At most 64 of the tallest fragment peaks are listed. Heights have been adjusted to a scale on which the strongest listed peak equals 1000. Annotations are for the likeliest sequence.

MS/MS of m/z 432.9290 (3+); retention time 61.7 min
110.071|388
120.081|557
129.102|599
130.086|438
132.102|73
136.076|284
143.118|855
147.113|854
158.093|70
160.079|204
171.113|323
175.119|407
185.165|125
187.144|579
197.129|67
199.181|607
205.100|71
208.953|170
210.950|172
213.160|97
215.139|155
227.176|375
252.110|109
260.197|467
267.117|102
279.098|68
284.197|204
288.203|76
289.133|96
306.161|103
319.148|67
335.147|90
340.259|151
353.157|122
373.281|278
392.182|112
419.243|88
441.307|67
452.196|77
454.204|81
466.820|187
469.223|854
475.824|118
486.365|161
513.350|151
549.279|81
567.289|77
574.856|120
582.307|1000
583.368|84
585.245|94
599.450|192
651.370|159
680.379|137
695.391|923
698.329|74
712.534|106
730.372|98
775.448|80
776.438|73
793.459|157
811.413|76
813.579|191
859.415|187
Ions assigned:
y1 +K 147.113
y2 +L 260.197
y3 +L 373.281
y3^2 187.144
y4 +I 486.365
y5 +L 599.450
y6 +I 712.534
y7 +T 813.579
y8^2 +H 475.824
y10^2 +TN 583.368
b5 585.245
b6 +I 698.329
b7 +L 811.413
y1-H2O 129.102
y1-NH3 130.086
y8-H2O^2 466.820
y10-NH3^2 574.856
a2 205.100
TNH-H2O internal 335.147
ILI internal 340.259
TNH internal 353.157
TILI internal 441.307
TNHT internal 454.204
imm H 110.071
Best hit: MTNHTILILLK (0.99)
Mods: none
Molecular formula: C59H105N15O15S
Calculated monoisotopic mass: 1295.7635 Da
Error: +1.3 ppm
Share of listed intensity explained: 37%
Bonds covered: 9 of 10
Observed mass: 1295.765 Da

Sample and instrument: Sample organism: Dehalobacter restrictus. Protease used: trypsin. Mass spectrometer Orbitrap Exploris 480, fragmentation HCD.